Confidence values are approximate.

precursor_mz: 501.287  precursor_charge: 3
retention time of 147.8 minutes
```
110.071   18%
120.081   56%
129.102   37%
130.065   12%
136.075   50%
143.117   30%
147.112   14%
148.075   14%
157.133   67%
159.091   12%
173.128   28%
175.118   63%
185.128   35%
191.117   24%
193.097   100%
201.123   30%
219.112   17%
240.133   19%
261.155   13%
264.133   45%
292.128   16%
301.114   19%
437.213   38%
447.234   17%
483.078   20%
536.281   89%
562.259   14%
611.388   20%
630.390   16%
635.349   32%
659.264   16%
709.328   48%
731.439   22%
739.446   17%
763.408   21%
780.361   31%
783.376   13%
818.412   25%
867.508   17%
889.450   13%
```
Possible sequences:
- AIAK[Carbamidomethyl]GIQQVVFDR (confidence 0.65)
Observed mass: 1500.839 Da
Matched peaks: 175.12 (y1 +R), 437.21 (y3 +FD), 219.11 (y3 2+), 536.28 (y4 +V), 635.35 (y5 +V), 763.41 (y6 +Q), 185.13 (b2 +AI), 611.39 (b6), 739.45 (b7 +Q), 867.51 (b8 +Q), 157.13 (a2), 120.08 (imm. F)

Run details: Protein digestion was performed with trypsin. How were the spectra acquired? On Q Exactive, using HCD.